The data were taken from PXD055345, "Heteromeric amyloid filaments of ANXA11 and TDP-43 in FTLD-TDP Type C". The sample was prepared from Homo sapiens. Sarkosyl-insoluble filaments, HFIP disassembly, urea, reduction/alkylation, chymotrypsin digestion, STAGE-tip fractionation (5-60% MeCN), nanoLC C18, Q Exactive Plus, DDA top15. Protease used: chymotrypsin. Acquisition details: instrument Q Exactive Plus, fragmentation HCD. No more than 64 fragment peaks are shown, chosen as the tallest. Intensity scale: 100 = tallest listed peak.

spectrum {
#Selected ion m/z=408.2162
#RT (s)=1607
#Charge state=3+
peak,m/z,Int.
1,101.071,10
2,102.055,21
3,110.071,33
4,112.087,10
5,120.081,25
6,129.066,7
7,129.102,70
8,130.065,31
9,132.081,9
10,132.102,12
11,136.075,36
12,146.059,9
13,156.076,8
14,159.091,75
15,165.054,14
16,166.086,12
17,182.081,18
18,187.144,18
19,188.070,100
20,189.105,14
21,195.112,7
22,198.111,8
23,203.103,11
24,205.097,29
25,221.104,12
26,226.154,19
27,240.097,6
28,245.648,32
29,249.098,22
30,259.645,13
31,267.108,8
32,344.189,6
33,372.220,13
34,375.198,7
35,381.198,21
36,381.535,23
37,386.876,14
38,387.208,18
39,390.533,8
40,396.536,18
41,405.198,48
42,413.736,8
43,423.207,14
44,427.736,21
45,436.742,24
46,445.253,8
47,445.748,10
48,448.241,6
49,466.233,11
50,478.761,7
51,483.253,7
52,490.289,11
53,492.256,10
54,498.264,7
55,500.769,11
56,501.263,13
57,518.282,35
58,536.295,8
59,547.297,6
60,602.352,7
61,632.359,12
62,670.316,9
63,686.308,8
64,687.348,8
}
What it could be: {"EHRIPKEQW": "99%"}
Mods: none; Elemental formula: C55H83N17O15; Share of listed intensity explained: 39%; Backbone bonds with an ion: 6 of 8; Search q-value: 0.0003; Residues whose order the peaks leave open: P5-E7
Assignments:
mz,ion
205.097,y1
687.348,y5
478.761,y7(2+)
547.297,y8(2+)
267.108,b2
423.207,b3
536.295,b4
445.748,b7(2+)
670.316,y5-NH3
249.098,b2-H2O
405.198,b3-H2O
203.103,b3-H2O(2+)
518.282,b4-H2O
259.645,b4-H2O(2+)
372.220,b6-H2O(2+)
436.742,b7-H2O(2+)
500.769,b8-H2O(2+)
501.263,b8-NH3(2+)
102.055,a1
483.253,int. PKEQ
101.071,immonium Q
110.071,immonium H
112.087,immonium R-NH3
159.091,immonium W